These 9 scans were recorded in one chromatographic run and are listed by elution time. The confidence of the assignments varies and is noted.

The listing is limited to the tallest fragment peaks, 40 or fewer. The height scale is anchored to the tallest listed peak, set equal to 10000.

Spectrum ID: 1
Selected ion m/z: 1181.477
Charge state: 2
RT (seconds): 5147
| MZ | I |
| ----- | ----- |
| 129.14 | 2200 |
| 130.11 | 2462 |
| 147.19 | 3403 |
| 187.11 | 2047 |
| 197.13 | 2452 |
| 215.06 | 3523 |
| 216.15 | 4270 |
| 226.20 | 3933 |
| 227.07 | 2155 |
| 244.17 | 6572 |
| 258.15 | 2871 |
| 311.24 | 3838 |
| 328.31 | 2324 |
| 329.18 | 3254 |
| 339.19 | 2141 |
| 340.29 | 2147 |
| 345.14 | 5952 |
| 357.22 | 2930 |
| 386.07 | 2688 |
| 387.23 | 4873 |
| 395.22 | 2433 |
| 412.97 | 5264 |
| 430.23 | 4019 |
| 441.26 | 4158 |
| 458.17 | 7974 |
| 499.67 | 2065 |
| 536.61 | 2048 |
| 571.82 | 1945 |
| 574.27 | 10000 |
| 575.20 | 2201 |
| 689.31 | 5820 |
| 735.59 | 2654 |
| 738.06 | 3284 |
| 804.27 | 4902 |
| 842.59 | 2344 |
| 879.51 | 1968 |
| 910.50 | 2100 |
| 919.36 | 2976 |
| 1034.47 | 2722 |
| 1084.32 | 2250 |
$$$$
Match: ITNEIDS[+79.9663]GSSNEDDDDGLQEK at M+1 (0.60) / ITNEIDSGSS[+79.9663]NEDDDDGLQEK at M+1 (0.20) / ITNEIDSGS[+79.9663]SNEDDDDGLQEK at M+1 (0.15)
Peaks accounted for, taking the likeliest candidate:
- 147.19: y1
- 574.27: y5
- 689.31: y6
- 804.27: y7
- 919.36: y8
- 1034.47: y9
- 215.06: b2
- 329.18: b3
- 458.17: b4
- 910.50: b8
- 1084.32: b10
- 129.14: y1-H2O
- 130.11: y1-NH3
- 258.15: y2-H2O
- 386.07: y3-H2O
- 197.13: b2-H2O
- 441.26: b4-NH3
- 187.11: a2
- 430.23: a4
- 575.20: y5 13C

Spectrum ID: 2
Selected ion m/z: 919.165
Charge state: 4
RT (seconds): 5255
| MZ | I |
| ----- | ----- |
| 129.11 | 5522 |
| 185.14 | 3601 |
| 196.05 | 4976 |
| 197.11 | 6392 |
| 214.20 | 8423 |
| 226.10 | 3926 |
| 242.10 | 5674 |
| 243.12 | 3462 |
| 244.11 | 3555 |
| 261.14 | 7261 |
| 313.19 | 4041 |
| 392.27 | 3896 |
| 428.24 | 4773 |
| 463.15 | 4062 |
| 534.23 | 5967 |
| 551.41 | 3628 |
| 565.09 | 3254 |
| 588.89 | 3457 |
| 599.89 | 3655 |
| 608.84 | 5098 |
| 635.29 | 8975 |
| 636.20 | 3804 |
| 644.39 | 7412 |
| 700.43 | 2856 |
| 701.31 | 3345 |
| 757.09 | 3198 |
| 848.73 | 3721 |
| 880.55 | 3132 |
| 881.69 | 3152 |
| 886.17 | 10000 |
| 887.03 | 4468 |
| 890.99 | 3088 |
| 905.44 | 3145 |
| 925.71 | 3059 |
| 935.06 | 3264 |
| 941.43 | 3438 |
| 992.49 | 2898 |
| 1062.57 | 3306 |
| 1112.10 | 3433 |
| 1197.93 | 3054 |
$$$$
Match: QLALDEHDSHS[+79.9663]AILEQPSHSTNC[+57.0215]SSSNIAAMNK at M+1 (0.50) / QLALDEHDS[+79.9663]HSAILEQPSHSTNC[+57.0215]SSSNIAAMNK at M+1 (0.20) / QLALDEHDSHSAILEQPSHSTNC[+57.0215]S[+79.9663]SSNIAAMNK at M+1 (0.05)
Peaks accounted for, taking the likeliest candidate:
- 261.14: y2
- 392.27: y3
- 463.15: y4
- 534.23: y5
- 242.10: b2
- 313.19: b3
- 129.11: y1-H2O
- 992.49: b9-NH3
- 700.43: b13-H3PO4++
- 757.09: b14-H3PO4++
- 214.20: a2

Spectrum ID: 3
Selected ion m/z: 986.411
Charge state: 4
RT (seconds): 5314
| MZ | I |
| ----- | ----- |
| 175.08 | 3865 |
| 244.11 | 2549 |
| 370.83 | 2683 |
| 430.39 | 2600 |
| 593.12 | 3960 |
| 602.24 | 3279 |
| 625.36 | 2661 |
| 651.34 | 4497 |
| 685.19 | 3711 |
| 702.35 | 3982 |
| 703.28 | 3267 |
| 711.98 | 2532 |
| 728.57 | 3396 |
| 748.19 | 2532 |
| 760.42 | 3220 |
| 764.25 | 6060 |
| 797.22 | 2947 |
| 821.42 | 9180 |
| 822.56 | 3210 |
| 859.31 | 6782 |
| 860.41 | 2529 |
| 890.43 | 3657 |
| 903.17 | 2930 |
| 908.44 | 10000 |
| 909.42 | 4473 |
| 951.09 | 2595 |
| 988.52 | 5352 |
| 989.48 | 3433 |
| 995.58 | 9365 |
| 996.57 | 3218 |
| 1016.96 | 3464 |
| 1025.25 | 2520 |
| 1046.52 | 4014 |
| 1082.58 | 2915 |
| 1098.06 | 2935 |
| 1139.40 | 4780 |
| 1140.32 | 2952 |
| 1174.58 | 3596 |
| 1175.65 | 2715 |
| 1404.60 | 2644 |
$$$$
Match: TRDTQTGVEGETEIGS[+79.9663]DEEDSIEDEGSSSGGNSTTER at M+1 (0.45) / TRDTQTGVEGETEIGSDEEDS[+79.9663]IEDEGSSSGGNSTTER at M+1 (0.35) / TRDTQTGVEGET[+79.9663]EIGSDEEDSIEDEGSSSGGNSTTER at M+1 (0.05)
Peaks accounted for, taking the likeliest candidate:
- 175.08: y1
- 593.12: y5
- 764.25: y7
- 821.42: y8
- 908.44: y9
- 995.58: y10
- 1082.58: y11
- 1139.40: y12
- 602.24: b5
- 760.42: b7
- 859.31: b8
- 430.39: b8++
- 988.52: b9
- 1174.58: b11
- 1404.60: b13
- 685.19: b6-H2O
- 822.56: y8 13C
- 860.41: b8 13C
- 909.42: y9 13C
- 989.48: b9 13C
- 996.57: y10 13C
- 1140.32: y12 13C
- 1175.65: b11 13C

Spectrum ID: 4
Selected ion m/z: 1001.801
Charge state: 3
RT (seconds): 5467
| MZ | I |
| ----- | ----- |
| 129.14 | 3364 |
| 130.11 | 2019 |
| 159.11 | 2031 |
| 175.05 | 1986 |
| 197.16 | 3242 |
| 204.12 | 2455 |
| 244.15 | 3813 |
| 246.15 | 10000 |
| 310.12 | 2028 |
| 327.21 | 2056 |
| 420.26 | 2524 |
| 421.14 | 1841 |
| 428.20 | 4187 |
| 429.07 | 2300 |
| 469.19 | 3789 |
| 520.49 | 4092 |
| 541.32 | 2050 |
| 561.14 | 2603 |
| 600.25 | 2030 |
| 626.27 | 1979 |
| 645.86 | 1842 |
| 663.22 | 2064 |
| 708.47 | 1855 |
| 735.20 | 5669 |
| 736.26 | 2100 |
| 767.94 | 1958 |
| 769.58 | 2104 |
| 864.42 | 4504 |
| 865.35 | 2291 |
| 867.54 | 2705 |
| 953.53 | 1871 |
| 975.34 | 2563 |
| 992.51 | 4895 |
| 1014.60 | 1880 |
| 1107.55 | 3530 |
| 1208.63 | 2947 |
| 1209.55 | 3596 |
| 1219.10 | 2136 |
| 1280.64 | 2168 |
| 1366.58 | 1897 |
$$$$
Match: QLKTSPLTGATNS[+79.9663]AADSATDQESSSLDAR at M+1 (0.25) / QLKTS[+79.9663]PLTGATNSAADSATDQESSSLDAR at M+1 (0.20) / QLKTSPLT[+79.9663]GATNSAADSATDQESSSLDAR at M+1 (0.20) / QLKTSPLTGAT[+79.9663]NSAADSATDQESSSLDAR at M+1 (0.15)
Peaks accounted for, taking the likeliest candidate:
- 175.05: y1
- 246.15: y2
- 735.20: y7
- 864.42: y8
- 992.51: y9
- 1107.55: y10
- 1208.63: y11
- 1366.58: y13
- 767.94: y15-H2O++
- 541.32: b5-NH3
- 736.26: y7 13C
- 865.35: y8 13C

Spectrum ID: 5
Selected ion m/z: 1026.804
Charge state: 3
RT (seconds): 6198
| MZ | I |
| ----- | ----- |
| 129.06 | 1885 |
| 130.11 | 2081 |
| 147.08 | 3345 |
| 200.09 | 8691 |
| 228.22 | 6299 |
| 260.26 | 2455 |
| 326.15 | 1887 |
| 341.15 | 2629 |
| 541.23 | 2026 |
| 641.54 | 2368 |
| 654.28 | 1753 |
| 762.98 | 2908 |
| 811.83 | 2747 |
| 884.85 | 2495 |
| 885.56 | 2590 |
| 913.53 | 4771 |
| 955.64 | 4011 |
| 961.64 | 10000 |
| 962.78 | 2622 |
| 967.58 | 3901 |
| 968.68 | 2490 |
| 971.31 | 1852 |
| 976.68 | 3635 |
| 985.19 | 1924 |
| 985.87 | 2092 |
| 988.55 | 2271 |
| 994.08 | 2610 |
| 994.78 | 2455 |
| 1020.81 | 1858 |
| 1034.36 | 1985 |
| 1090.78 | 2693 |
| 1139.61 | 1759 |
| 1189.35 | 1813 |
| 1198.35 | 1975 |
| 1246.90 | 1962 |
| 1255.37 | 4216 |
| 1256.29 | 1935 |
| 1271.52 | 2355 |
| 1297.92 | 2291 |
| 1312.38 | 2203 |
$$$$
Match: NLLS[+79.9663]SSDS[+79.9663]RRNSQDEDSLPNNTNLIK at M+1 (0.10) / NLLS[+79.9663]SSDSRRNS[+79.9663]QDEDSLPNNTNLIK at M+1 (0.10) / NLLSSS[+79.9663]DSRRNS[+79.9663]QDEDSLPNNTNLIK at M+1 (0.10) / NLLSSS[+79.9663]DS[+79.9663]RRNSQDEDSLPNNTNLIK at M+1 (0.05)
Peaks accounted for, taking the likeliest candidate:
- 147.08: y1
- 260.26: y2
- 913.53: y8
- 988.55: y25+++
- 228.22: b2
- 341.15: b3
- 129.06: y1-H2O
- 130.11: y1-NH3
- 811.83: b14-H3PO4++
- 1034.36: b18-H3PO4++
- 1139.61: b20-H3PO4++
- 200.09: a2
- 654.28: a6
- 994.08: prec-H3PO4+++
- 1020.81: prec-H2O+++

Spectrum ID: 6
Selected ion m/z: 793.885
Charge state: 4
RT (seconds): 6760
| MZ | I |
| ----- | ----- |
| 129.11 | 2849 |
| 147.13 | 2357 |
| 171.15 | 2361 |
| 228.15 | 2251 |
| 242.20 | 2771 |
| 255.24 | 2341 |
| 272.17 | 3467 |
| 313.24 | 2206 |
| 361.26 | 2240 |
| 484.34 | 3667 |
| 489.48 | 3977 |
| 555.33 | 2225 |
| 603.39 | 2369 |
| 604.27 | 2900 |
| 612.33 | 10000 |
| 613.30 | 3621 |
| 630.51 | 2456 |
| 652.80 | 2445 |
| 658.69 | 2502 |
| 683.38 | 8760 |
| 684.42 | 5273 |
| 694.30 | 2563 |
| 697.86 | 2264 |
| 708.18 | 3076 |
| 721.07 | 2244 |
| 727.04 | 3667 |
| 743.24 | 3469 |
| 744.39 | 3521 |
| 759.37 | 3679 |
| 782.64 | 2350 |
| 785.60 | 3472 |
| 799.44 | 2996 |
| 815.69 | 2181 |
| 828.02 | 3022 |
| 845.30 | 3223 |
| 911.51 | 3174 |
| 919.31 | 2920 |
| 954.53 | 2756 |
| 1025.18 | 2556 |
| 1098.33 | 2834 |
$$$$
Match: SRTDTVANPSRTES[+79.9663]IGS[+79.9663]LNENVAGAIVPR at M+1 (0.45) / SRTDTVANPS[+79.9663]RTESIGS[+79.9663]LNENVAGAIVPR at M+1 (0.20) / SRTDTVANPSRT[+79.9663]ESIGS[+79.9663]LNENVAGAIVPR at M+1 (0.15)
Peaks accounted for, taking the likeliest candidate:
- 272.17: y2
- 484.34: y4
- 555.33: y5
- 612.33: y6
- 683.38: y7
- 845.30: b8
- 708.18: b13++
- 759.37: b20+++
- 799.44: b15-H3PO4++
- 828.02: b16-H3PO4++
- 911.51: b17-H3PO4++
- 1025.18: b19-H3PO4++
- 613.30: y6 13C

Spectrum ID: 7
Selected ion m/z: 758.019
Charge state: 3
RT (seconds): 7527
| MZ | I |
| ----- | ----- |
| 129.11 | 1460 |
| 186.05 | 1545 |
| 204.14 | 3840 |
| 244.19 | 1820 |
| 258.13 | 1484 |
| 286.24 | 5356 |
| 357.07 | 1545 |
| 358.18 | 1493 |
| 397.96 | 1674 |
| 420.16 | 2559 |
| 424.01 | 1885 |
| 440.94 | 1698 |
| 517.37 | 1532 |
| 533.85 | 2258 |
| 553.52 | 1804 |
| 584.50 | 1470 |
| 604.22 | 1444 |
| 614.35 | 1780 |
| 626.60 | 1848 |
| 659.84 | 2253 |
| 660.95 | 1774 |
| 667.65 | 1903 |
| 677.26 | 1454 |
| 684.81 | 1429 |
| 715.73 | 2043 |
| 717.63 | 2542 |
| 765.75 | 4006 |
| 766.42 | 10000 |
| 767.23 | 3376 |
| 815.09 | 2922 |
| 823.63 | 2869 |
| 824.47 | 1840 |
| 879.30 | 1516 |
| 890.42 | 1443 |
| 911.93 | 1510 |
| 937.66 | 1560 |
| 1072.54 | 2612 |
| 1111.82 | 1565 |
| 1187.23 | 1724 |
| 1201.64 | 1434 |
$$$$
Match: DGLLEDPDNVS[+79.9663]FREALSEGK at M+1 (0.80) / DGLLEDPDNVSFREALS[+79.9663]EGK at M+1 (0.10)
Peaks accounted for, taking the likeliest candidate:
- 204.14: y2
- 420.16: y4
- 604.22: y6
- 766.42: y13++
- 815.09: y14++
- 286.24: b3
- 129.11: y1-H2O
- 186.05: y2-H2O
- 553.52: y10-H3PO4++
- 659.84: y12-H3PO4++
- 717.63: y13-H3PO4++
- 823.63: y15-H3PO4++
- 258.13: a3

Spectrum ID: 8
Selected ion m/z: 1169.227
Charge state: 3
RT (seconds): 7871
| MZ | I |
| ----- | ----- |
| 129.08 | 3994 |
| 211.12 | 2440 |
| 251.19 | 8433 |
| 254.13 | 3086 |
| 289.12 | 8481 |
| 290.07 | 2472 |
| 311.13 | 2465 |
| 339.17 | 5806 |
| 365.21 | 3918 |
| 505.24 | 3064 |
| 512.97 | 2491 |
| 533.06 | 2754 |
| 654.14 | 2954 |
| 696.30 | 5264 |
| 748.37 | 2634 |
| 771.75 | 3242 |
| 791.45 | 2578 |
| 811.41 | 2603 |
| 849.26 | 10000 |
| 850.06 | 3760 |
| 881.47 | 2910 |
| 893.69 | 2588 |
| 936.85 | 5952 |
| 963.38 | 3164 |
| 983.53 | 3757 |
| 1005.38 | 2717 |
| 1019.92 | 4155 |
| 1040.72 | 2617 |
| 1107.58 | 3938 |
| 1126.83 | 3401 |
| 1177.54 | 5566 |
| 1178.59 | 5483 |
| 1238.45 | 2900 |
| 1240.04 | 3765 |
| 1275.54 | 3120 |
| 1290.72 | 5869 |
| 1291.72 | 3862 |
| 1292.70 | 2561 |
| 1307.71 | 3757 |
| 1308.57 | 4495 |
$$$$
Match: LHNPVSYS[+79.9663]PSNEPIQPSSSLLSQLTQDTDNR at M+1 (0.75) / LHNPVSYSPS[+79.9663]NEPIQPSSSLLSQLTQDTDNR at M+1 (0.10)
Peaks accounted for, taking the likeliest candidate:
- 289.12: y2
- 505.24: y4
- 311.13: y5++
- 748.37: y6
- 849.26: y7
- 1177.54: y10
- 1290.72: y11
- 881.47: y16++
- 251.19: b2
- 365.21: b3
- 811.41: b7
- 533.06: b10-H3PO4++
- 654.14: b12-H3PO4++
- 1291.72: y11 13C

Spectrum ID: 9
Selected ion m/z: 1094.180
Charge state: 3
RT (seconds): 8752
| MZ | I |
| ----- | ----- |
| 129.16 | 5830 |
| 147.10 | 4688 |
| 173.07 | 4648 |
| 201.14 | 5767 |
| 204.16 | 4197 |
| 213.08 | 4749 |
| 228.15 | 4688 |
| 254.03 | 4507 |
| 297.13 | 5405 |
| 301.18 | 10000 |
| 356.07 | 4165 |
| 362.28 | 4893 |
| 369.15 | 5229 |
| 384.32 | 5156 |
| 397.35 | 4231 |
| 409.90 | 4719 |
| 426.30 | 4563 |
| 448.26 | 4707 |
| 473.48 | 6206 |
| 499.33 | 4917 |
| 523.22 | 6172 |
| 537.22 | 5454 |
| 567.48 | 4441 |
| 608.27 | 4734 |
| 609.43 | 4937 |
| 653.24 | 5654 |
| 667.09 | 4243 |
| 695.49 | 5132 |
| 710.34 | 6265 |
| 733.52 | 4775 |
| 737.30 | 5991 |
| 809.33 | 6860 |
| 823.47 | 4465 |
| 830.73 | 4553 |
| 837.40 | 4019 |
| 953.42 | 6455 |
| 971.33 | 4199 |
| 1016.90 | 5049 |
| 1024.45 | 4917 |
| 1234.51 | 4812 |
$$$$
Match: GALNS[+79.9663]LNTPDIASLSISSM[+15.9949]SDYHVFDFPGK at M+1 (0.20) / GALNSLNTPDIASLSISSM[+15.9949]S[+79.9663]DYHVFDFPGK at M+1 (0.15) / GALNSLNTPDIASLSISS[+79.9663]M[+15.9949]SDYHVFDFPGK at M+1 (0.15) / GALNSLNT[+79.9663]PDIASLSISSM[+15.9949]SDYHVFDFPGK at M+1 (0.15)
Peaks accounted for, taking the likeliest candidate:
- 147.10: y1
- 204.16: y2
- 301.18: y3
- 448.26: y4
- 710.34: y6
- 809.33: y7
- 1016.90: y18++
- 523.22: b5
- 129.16: b2 or y1-H2O

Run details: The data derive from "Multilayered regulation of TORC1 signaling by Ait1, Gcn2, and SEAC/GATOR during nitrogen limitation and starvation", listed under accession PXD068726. The origin of the sample is Saccharomyces cerevisiae. Enzymatic digestion was performed using trypsin. The instrument was Orbitrap Fusion Lumos. The fragment scans are low resolution (about ±0.5 m/z).